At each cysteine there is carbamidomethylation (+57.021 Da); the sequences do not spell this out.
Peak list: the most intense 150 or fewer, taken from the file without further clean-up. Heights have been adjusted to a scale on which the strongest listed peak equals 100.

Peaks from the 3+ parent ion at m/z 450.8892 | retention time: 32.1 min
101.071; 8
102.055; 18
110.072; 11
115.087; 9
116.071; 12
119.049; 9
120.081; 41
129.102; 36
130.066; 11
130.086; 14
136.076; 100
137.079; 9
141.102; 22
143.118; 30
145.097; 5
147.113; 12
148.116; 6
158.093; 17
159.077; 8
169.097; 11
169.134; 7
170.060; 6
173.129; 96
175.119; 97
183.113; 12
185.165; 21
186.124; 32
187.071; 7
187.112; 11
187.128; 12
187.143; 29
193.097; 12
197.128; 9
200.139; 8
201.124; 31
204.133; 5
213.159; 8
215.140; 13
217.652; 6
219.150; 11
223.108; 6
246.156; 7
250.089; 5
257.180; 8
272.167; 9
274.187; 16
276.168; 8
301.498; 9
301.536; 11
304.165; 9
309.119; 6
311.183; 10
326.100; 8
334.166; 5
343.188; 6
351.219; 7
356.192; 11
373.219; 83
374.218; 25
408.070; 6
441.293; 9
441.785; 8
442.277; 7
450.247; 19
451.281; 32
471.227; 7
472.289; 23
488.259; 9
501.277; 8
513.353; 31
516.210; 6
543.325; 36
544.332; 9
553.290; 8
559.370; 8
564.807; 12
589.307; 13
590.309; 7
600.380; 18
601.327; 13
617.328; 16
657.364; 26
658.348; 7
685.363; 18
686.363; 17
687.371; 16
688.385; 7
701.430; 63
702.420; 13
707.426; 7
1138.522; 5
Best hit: TLEGEGYEVPTR, 0.99
Mods: none
Elemental formula: C58H91N15O22
Theoretical neutral mass: 1349.6463 Da
Precursor mass error: -0.4 ppm
Explained intensity: 28%
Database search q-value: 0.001
Measured neutral mass: 1349.646 Da
Residues the ladder does not order: T1-L2, E3-Y7
Fragment assignments:
175.119: y1
276.168: y2
373.219: y3
187.112: y3(2+)
472.289: y4
601.327: y5
215.140: b2
158.093: y1-NH3
356.192: y3-NH3
197.128: b2-H2O
187.143: a2
102.055: E immonium
136.076: Y immonium
137.079: Y immonium 13C

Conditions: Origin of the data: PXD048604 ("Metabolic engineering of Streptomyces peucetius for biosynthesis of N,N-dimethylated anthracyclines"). The biological material was derived from Streptomyces peucetius subsp. caesius. Proteins were digested with trypsin. Fragmentation: HCD; instrument: Q Exactive HF.